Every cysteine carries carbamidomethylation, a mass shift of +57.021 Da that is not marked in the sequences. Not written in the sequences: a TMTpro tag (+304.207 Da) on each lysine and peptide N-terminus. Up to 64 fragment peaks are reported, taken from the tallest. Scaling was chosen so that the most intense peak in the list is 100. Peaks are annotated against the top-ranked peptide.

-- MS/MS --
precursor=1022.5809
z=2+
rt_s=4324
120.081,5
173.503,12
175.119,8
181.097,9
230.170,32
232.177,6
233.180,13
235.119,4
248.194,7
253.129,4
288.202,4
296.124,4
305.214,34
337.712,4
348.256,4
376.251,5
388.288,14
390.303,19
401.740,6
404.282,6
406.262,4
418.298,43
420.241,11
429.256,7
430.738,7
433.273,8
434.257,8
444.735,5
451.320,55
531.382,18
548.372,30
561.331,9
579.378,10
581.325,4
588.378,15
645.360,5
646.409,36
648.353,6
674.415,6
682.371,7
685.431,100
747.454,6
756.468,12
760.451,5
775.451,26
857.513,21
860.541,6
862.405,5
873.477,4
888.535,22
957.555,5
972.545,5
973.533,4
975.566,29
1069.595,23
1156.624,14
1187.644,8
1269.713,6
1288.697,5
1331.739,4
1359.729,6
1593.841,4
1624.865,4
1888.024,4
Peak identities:
y1	451.320
y2	588.378
y3	685.431
y4	756.468
y5	857.513
y6	972.545
y7	1069.595
y8	1156.624
y9	1269.713
b1	418.298
b2	531.382
b3	646.409
b4	775.451
b5	888.535
b6	975.566
b8	1187.644
b9	1288.697
b10	1359.729
b12	1593.841
b6-H2O	957.555
a1	390.303
a4	747.454
a5	860.541
a10	1331.739
internal-PH	235.119
tag ion	305.214
Proposed peptide: LLDELSPDTAPHK
Certainty: very high, 99%
Modified residues: only the fixed ones
Elemental formula: C79[13C]14H152N18[15N]4O28
Calculated monoisotopic mass: 2043.1498 Da
Error: -1.2 ppm
Bonds covered: 12 of 12
Observed mass: 2043.147 Da

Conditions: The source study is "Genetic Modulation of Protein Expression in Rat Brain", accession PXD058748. The material is from Rattus norvegicus. Conditions of this sample: material: whole brain. Proteins were digested with trypsin. Setup: Orbitrap Fusion, HCD.